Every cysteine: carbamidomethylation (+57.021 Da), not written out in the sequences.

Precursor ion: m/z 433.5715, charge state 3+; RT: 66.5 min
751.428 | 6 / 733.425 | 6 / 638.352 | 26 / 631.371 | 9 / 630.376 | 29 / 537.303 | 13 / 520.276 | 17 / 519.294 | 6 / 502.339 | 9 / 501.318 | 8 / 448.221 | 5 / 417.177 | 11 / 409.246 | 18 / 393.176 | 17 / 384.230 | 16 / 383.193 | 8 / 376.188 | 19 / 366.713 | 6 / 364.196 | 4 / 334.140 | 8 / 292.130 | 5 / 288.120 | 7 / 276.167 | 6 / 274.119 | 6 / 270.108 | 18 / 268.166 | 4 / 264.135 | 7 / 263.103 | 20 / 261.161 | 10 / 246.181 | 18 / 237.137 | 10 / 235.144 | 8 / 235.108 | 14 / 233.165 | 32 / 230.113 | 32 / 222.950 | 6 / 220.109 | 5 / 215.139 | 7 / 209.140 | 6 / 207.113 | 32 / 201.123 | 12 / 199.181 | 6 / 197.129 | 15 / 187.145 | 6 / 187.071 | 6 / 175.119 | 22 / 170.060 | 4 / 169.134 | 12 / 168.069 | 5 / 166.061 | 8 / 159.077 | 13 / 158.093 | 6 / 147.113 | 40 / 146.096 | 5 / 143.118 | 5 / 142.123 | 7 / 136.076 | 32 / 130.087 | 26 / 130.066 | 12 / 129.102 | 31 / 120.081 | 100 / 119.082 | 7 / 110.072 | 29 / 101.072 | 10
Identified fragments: y1 +K (147.113); y2 +V (246.181); y3 +Y (409.246); y4 +Q (537.303); y5 +T (638.352); y6 +L (751.428); b2 +LF (261.161); b3 +D (376.188); y1-H2O (129.102); y1-NH3 (130.087); y4-H2O (519.294); y4-NH3 (520.276); y6-H2O (733.425); a2 (233.165); internal DAT-H2O (270.108); internal DAT (288.120); internal FDA (334.140); internal TQY (393.176); imm. Q (101.072); imm. F (120.081); imm. Y (136.076)
Candidate: LFDATLTQYVK, 99%
Mods: none
Precursor mass error: +0.7 ppm
Share of listed intensity explained: 50%
Protein match: Tetratricopeptide repeat protein 38 (TTC38, Q5R3I4)
Residues whose order the peaks leave open: L1-F2, A4-T5

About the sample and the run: Source organism: Homo sapiens. Experimental condition: material: liver tissue; method: LC-MS/MS, Q Exactive HF. The proteins underwent trypsin digestion. The data were collected using HCD fragmentation.